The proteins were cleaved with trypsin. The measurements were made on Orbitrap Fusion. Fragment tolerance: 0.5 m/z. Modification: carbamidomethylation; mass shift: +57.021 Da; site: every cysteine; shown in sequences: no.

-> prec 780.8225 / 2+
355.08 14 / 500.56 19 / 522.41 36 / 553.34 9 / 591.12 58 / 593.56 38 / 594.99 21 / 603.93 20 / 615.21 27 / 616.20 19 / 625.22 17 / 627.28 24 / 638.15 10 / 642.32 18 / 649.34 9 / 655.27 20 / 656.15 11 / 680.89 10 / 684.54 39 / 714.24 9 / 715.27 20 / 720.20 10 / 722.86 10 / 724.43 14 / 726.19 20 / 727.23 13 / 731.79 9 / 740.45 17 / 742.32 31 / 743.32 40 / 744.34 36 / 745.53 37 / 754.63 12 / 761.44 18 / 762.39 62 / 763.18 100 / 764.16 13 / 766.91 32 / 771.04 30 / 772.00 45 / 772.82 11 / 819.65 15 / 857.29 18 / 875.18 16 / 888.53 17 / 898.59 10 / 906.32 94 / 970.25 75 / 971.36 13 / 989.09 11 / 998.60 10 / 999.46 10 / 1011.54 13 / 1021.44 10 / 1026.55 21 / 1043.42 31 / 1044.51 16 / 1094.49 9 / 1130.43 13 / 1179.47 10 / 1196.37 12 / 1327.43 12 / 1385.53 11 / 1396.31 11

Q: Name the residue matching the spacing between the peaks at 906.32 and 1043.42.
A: gap=137.10; residue=histidine (H); residue mass=137.06

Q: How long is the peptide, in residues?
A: Peptide length = 14 residues.

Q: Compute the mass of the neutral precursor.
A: The expression (m/z − 1.00728) × 2 evaluates to 1559.630 Da.

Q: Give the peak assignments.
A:
355.08	b4+
522.41	y9++
591.12	y5+
603.93	y10++
627.28	a6+
638.15	b6-NH3+
655.27	b6+
656.15	b6+ iso1
742.32	b7+
772.00	parent-H2O++
906.32	y8+
970.25	b9+
971.36	b9+ iso1
1043.42	y9+
1044.51	y9+ iso1
1179.47	b11-NH3+
1196.37	b11+
1327.43	b12+

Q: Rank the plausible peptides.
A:
#1 (pyro)-QGGEYHSNNPEMSK: 99%

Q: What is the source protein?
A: glutamate synthase (ferredoxin) (KP509_38G027700, A0A8T2Q2J3), residues 895 to 908.